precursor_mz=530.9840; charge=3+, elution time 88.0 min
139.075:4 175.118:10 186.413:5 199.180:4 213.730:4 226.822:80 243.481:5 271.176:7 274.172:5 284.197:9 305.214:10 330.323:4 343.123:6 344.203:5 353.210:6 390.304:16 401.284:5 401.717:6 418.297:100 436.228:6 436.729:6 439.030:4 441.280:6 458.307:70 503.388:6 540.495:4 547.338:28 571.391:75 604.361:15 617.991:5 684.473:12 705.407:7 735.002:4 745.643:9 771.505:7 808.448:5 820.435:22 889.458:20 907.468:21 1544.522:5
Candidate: [+304.2071]-IEGTDSILGLLR
Match probability: 99%
Mods: a TMTpro tag on the N-terminus
Formula: C64[13C]7H124N16[15N]2O22
Monoisotopic mass: 1589.9313 Da
Precursor mass error: -0.7 ppm
Matched intensity: 70%
Backbone bonds with an ion: 10 of 11
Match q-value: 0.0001
Neutral mass: 1589.930 Da
Order taken from the database: none
Peak identities:
139.075 4 ?
175.118 10 y1+
186.413 5 ?
199.180 4 ?
213.730 4 ?
226.822 80 ?
243.481 5 ?
271.176 7 y2-NH3+
274.172 5 ?
284.197 9 internal ILG
305.214 10 tag ion
330.323 4 ?
343.123 6 ?
344.203 5 ?
353.210 6 ?
390.304 16 a1+
401.284 5 y3+
401.717 6 ?
418.297 100 b1+
436.228 6 ?
436.729 6 ?
439.030 4 ?
441.280 6 y4-NH3+
458.307 70 y4+
503.388 6 ?
540.495 4 ?
547.338 28 b2+
571.391 75 y5+
604.361 15 b3+
617.991 5 ?
684.473 12 y6+
705.407 7 b4+
735.002 4 ?
745.643 9 ?
771.505 7 y7+
808.448 5 ?
820.435 22 b5+
889.458 20 b6-H2O+
907.468 21 b6+
1544.522 5 ?

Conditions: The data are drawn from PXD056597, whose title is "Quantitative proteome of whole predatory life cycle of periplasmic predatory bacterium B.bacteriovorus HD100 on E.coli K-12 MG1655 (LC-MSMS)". Origin (species): Bdellovibrio bacteriovorus HD100. Experimental condition: strain: HD100 and K-12 MG1655; material: cell pellet; genotype: wild type; medium: Ca/HEPES buffer. enzyme=trypsin. Spectrometer: Orbitrap Fusion Lumos.